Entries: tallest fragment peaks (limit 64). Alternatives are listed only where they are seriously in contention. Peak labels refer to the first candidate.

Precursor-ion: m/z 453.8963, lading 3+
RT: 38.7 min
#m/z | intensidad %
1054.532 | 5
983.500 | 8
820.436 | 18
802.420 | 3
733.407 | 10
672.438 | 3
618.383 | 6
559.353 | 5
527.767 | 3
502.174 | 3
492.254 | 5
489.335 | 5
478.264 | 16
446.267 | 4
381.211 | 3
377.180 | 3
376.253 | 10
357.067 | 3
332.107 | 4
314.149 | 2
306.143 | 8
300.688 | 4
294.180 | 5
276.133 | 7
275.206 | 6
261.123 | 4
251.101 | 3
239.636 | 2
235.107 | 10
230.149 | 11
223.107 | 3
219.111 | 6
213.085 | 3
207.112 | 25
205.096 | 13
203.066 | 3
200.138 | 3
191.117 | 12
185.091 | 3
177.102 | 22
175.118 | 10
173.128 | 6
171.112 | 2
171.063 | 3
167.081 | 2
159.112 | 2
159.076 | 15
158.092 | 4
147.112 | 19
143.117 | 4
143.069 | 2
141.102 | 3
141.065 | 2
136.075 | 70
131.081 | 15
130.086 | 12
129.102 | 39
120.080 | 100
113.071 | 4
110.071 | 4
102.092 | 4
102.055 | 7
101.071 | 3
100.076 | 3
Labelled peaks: y1 147.112, y2 275.206, y3 376.253, y4 489.335, y5 618.383, y6 733.407, y7 820.436, y8 983.500, y8^2 492.254, y9 1054.532, y9^2 527.767, b2 159.076, b3 306.143, b4 377.180, y1-18 129.102, y1-17 130.086, y5-18^2 300.688, y7-18 802.420, b2-18 141.065, a2 131.081, int(GF-28) 177.102, int(FA-28) 191.117, int(SD) 203.066, int(GF) 205.096, int(AY-28) 207.112, int(FA) 219.111, int(YS-28) 223.107, int(TK) 230.149, int(AY) 235.107, int(YS) 251.101, int(GFA) 276.133, int(SDE) 332.107, Imm-E 102.055, Imm-F 120.080, Imm-Y 136.075
Ranked matches: {"TGFAYSDELTKK": "99%"}
Modified residues: none | Monoisotopic mass: 1358.6718 Da | Precursor mass error: -3.5 ppm | Bond coverage: 10 of 11 | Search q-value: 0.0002 | Taxon: Nitrospira moscoviensis | Observed mass: 1358.667 Da | Order not fixed by the main ion series: T1-G2

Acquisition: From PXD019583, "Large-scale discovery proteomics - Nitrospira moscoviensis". Species of origin: Nitrospira moscoviensis. Conditions of this sample: run type: fraction series; strain: M-1; genome: NZ_CP011801.1; material: cells; medium: NOB mineral salts medium with nitrite; setting: membrane bioreactor, steady state; extract: soluble protein fraction, high pH reversed-phase fractionated; fraction: high pH fraction 3. Enzymatic digestion was performed using trypsin. Spectrometer: Q Exactive.